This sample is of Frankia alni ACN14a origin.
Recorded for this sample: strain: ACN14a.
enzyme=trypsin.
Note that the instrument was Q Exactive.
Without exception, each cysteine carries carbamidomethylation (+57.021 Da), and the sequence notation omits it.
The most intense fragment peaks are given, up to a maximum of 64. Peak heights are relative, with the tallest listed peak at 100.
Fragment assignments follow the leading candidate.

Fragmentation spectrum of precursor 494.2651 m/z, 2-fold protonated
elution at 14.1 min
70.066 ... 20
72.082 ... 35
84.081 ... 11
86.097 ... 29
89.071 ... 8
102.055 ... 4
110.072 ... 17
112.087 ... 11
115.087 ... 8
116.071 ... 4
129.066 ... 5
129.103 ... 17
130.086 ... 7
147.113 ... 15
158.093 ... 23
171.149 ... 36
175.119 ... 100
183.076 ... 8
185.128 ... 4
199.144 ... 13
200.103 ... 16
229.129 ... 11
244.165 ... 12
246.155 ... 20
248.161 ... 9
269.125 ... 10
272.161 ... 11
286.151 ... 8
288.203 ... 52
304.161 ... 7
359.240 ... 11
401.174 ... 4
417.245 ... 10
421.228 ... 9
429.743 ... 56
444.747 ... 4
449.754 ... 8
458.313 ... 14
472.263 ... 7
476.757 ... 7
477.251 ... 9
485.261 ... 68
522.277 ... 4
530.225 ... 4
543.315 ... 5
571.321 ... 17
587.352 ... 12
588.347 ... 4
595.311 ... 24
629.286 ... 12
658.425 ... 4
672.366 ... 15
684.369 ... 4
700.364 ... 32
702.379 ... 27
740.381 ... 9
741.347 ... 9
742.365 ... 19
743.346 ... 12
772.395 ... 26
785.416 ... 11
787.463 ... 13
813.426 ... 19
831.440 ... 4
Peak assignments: 72.082 = Imm-V, 86.097 = Imm-L/I, 102.055 = a1+, 112.087 = Imm-R-NH3, 158.093 = y1-NH3+, 175.119 = y1+, 185.128 = internal-LA, 229.129 = y2-NH3+, 246.155 = y2+, 269.125 = b2-NH3+, 286.151 = b2+, 359.240 = y3+, 401.174 = b3+, 421.228 = y7-NH3++, 429.743 = y7++, 458.313 = y4+, 485.261 = precursor-H2O++, 530.225 = b4+, 587.352 = y5+, 629.286 = b5+, 684.369 = y6-H2O+, 702.379 = y6+, 742.365 = b6+, 785.416 = a7+, 813.426 = b7+
Rank 1: ERDEVLAR
Assignment confidence: 99%
Formula: C40H70N14O15
Precursor mass error: +1.2 ppm
Share of listed intensity explained: 51%
Cleavages seen: 7 of 7
Protein match: Positive regulator of sigma-B (FRAAL1275, Q0RR85)
Measured neutral mass: 986.516 Da